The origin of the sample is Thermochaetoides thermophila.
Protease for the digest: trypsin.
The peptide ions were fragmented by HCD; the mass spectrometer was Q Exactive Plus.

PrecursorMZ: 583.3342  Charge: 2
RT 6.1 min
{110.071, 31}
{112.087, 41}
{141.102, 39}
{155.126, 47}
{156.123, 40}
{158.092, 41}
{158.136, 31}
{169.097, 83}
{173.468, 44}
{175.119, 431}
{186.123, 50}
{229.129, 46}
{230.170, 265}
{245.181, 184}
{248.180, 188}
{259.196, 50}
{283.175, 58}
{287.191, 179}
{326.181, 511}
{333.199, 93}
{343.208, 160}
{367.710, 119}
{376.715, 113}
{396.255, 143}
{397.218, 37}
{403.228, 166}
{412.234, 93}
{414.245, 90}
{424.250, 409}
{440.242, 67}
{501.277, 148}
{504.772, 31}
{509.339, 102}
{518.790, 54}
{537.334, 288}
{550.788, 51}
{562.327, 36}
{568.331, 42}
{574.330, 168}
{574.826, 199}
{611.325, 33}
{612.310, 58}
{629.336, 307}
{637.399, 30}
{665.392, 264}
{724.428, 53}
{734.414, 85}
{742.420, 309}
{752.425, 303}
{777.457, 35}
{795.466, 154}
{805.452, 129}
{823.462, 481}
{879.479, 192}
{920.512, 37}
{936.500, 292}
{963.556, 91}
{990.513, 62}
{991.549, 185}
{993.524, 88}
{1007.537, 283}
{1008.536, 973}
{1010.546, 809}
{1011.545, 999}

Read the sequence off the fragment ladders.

With m/z 583.3342 and charge 2+, the precursor has a neutral mass of 1164.654 Da.

The y series is read from the C-terminus and starts from water plus a proton (19.018):
y1 175.119: +156.101 = R
y3 343.208: +168.089 = perhaps A + P (order unknown)
y4 414.245: +71.037 = A
y5 501.277: +87.032 = S
y6 629.336: +128.059 = Q
y7 742.420: +113.084 = L/I
y8 879.479: +137.059 = H
The gap from the last y ion to the whole peptide (MH+) is 286.18, which corresponds to G with the terminal +229.16

b ladder, starting at 1.007 for a proton, read from the N-terminus:
b1 287.191: +286.184 = G with the terminal +229.16
b2 424.250: +137.059 = H
b3 537.334: +113.084 = L/I
b4 665.392: +128.058 = Q
b5 752.425: +87.033 = S
b6 823.462: +71.037 = A
b7 920.512: +97.050 = P
b8 991.549: +71.037 = A
Difference between MH+ less water and the last b ion: 156.10 = R

The matching peptide is [TMT6plex]-GHIQSAPAR; 1164.657 Da is its calculated mass. The steps do not tell L from I, so the letters chosen there are not shown by the ladders.

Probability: 99%
Annotation: imm. H = 110.071, imm. R-NH3 = 112.087, internal AP-CO = 141.102, y(1)-NH3 = 158.092, internal AP = 169.097, y(1) = 175.119, y(2)-NH3 = 229.129, cleaved tag = 230.170, a(1) = 259.196, b(1) = 287.191, y(3)-NH3 = 326.181, b(4)(2+) = 333.199, y(3) = 343.208, b(5)-H2O(2+) = 367.710, b(5)(2+) = 376.715, a(2) = 396.255, y(4)-NH3 = 397.218, b(6)-H2O(2+) = 403.228, b(6)(2+) = 412.234, y(4) = 414.245, b(2) = 424.250, y(8)(2+) = 440.242, y(5) = 501.277, a(3) = 509.339, b(3) = 537.334, p-H2O(2+) = 574.330, p-NH3(2+) = 574.826, y(6)-H2O = 611.325, y(6)-NH3 = 612.310, y(6) = 629.336, a(4) = 637.399, b(4) = 665.392, a(5) = 724.428, b(5)-H2O = 734.414, y(7) = 742.420, b(5) = 752.425, a(6) = 795.466, b(6)-H2O = 805.452, b(6) = 823.462, y(8) = 879.479, b(7) = 920.512, a(8) = 963.556, b(8) = 991.549